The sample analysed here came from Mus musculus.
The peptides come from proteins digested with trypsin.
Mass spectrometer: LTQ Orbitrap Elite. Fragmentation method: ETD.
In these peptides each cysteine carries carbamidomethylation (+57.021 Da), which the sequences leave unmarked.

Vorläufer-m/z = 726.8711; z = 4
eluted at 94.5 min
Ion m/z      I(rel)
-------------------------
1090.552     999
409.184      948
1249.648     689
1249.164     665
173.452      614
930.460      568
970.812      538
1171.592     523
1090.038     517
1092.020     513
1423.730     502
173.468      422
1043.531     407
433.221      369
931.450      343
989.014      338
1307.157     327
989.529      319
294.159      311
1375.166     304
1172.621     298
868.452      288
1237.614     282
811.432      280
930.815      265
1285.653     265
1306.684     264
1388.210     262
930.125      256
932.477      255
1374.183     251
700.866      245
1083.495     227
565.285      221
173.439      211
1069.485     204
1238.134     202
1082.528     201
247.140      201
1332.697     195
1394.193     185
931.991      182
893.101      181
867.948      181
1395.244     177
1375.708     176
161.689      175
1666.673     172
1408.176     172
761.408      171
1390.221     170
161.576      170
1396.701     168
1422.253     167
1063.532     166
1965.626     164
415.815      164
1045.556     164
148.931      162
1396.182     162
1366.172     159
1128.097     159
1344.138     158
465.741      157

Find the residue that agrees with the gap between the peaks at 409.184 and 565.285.
The spacing comes out at 156.101. That corresponds to arginine (R), residue mass 156.101.

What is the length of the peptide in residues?
Number of residues: 25.

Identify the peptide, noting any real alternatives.
TQWEDPRLQNVAITGPAVPYSRDYK 99%

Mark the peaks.
z3 = 409.184, c22^2 = 1249.164, c7 = 930.460, c9 = 1171.592, c8 = 1043.531, c3 = 433.221, z2 = 294.159, z21^2 = 1172.621, z16^2 iso1 = 868.452, c10 = 1285.653, c23^2 = 1306.684, c24^2 = 1388.210, z4 = 565.285, z9 = 1082.528, c2 = 247.140, z24^2 = 1394.193, z17^2 = 931.991, z16^2 = 867.948, z14^2 = 761.408

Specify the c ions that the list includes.
c2, c3, c7, c8, c9, c10, c22, c23 and c24.

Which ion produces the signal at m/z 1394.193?
The annotation at m/z 1394.193 is z24^2, which stands for the last 24 residues (QWEDPRLQNVAITGPAVPYSRDYK), charge 2+.